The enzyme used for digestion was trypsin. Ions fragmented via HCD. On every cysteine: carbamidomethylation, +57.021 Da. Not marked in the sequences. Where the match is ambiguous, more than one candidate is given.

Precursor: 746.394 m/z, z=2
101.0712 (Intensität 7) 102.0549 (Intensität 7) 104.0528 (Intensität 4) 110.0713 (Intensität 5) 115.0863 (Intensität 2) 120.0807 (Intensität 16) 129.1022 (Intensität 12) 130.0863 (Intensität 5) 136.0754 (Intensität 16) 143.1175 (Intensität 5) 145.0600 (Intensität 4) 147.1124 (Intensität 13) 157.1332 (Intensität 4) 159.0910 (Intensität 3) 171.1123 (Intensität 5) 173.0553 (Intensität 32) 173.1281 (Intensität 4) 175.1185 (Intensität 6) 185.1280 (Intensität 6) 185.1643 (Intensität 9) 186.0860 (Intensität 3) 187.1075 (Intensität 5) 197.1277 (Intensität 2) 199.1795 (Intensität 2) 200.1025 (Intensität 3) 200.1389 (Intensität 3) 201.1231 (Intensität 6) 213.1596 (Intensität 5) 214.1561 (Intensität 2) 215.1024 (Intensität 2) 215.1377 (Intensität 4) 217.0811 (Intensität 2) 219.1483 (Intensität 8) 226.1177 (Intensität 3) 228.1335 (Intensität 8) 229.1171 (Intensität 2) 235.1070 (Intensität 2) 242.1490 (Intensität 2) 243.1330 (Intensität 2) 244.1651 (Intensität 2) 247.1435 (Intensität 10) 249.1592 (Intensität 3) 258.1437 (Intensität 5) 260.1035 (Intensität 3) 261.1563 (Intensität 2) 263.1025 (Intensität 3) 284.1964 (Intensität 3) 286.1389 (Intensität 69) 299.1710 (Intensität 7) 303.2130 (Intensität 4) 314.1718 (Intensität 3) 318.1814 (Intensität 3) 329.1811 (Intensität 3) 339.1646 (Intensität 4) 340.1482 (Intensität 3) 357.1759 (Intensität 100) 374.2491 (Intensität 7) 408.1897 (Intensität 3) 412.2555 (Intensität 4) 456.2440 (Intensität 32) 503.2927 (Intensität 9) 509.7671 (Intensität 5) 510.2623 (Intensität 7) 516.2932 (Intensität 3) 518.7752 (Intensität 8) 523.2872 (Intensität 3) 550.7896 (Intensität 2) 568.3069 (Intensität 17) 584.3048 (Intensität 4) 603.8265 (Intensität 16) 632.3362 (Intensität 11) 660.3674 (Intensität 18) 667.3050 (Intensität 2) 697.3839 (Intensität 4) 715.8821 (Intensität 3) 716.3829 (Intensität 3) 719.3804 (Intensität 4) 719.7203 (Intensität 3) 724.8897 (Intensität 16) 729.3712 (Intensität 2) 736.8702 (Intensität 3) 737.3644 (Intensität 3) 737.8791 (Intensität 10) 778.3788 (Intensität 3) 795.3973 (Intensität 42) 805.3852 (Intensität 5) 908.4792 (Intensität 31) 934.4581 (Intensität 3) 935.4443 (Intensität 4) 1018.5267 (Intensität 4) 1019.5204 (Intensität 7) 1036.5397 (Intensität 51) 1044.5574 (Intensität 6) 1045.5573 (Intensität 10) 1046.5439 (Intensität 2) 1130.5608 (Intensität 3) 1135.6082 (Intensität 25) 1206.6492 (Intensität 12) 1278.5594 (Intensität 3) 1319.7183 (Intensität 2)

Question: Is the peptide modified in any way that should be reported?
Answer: Yes. To be listed: carbamylation on the N-terminus.

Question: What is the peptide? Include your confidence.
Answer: [+43.0058]-ELAVQIYEEARK
Confidence: very strong
Could also be: -

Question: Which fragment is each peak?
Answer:
147.1124: y1
303.2130: y2
374.2491: y3
503.2927: y4
632.3362: y5
795.3973: y6
908.4792: y7
1036.5397: y8
518.7752: y8^2
1135.6082: y9
568.3069: y9^2
1206.6492: y10
603.8265: y10^2
1319.7183: y11
660.3674: y11^2
173.0553: b1
286.1389: b2
357.1759: b3
456.2440: b4
584.3048: b5
697.3839: b6
129.1022: y1-H2O
130.0863: y1-NH3
1018.5267: y8-H2O
1019.5204: y8-NH3
509.7671: y8-H2O^2
510.2623: y8-NH3^2
339.1646: b3-H2O
145.0600: a1
258.1437: a2
329.1811: a3
737.8791: precursor-NH3^2
143.1175: int(AV-CO)
157.1332: int(LA-CO)
171.1123: int(AV)
185.1280: int(LA)
200.1389: int(VQ-CO)
214.1561: int(QI-CO)
228.1335: int(VQ)
242.1490: int(QI)
284.1964: int(LAV)
299.1710: int(AVQ)
412.2555: int(LAVQ)
101.0712: imm Q
102.0549: imm E
136.0754: imm Y

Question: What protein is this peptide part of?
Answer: ATP-dependent RNA helicase DDX3X (DDX3X, O00571), residues 277 to 288; it is shared, with other genes numbering 1.